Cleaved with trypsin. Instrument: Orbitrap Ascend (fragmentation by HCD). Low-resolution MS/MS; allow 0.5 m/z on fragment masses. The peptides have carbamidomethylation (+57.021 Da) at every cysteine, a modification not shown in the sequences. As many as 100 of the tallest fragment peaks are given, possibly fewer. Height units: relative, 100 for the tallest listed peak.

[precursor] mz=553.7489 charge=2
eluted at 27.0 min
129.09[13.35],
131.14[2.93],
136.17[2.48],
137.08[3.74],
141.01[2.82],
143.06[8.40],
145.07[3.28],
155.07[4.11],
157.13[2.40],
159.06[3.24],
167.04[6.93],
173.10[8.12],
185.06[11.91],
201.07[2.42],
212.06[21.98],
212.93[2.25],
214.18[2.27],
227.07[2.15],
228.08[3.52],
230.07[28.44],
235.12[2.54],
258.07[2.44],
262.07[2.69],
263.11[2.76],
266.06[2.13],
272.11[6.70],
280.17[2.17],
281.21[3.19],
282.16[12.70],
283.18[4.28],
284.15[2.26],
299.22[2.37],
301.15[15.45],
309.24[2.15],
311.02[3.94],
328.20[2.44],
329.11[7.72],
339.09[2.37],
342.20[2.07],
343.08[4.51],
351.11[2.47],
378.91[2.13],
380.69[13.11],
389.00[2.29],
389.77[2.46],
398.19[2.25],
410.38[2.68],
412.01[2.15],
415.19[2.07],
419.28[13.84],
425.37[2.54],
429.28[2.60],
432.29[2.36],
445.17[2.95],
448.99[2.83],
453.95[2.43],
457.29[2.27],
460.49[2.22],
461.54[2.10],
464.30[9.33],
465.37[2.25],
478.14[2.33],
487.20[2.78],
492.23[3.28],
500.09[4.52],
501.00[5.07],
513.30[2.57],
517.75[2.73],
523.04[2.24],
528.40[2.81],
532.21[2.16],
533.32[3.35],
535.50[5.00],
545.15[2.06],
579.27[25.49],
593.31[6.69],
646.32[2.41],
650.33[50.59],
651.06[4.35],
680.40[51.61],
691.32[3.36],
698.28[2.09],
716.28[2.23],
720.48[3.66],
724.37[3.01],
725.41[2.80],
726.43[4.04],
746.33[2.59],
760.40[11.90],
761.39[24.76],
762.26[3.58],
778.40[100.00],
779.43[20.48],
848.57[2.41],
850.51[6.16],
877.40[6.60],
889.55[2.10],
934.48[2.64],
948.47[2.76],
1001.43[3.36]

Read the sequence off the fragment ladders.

Precursor m/z 553.7489, charge 2+, neutral mass 1105.483 Da.

Reading the y ions from the C-terminus, with water plus a proton (19.018) as the start:
y 185.06: +166.04 = a gap, left open
y 272.11: +87.05 = S
y 419.28: +147.17 = F
y 579.27: +159.99 = C(+57.02)
y 650.33: +71.06 = A
y 778.40: +128.07 = K/Q
y 877.40: +99.00 = V
y 934.48: +57.08 = G
Mass difference, last y ion to MH+: 172.01 = a gap (could be A + T, or D + G, in either order)

b series, read from the N-terminus, beginning at a proton (1.007):
b2 173.10: +172.09 = a gap (could be A + T, or D + G, in either order)
b3 230.07: +56.97 = G
b4 329.11: +99.04 = V
b5 457.29: +128.18 = K/Q

These singly charged ions give only part of the sequence: [gap 172.09]GV(K/Q)ACFS[gap 166.04].

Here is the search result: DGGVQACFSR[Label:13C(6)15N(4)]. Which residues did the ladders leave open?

- DG: calculated 172.048, observed 172.09
- R[Label:13C(6)15N(4)]: calculated 166.109, observed 166.04
Its calculated mass is 1105.485 Da, and the precursor gives 1105.483.

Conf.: 99%
Fragment annotation: a2 at 145.07, b2-H2O at 155.07, b2 at 173.10, y1 at 185.06, b3-H2O at 212.06, b3 at 230.07, y2 at 272.11, a4 at 301.15, b4 at 329.11, y6-H2O++ at 380.69, y3 at 419.28, b5 at 457.29, y4 at 579.27, y5 at 650.33, y6-H2O at 760.40, y6-NH3 at 761.39, y6-NH3 isotope at 762.26, y6 at 778.40, y6 isotope at 779.43, y7 at 877.40, y8 at 934.48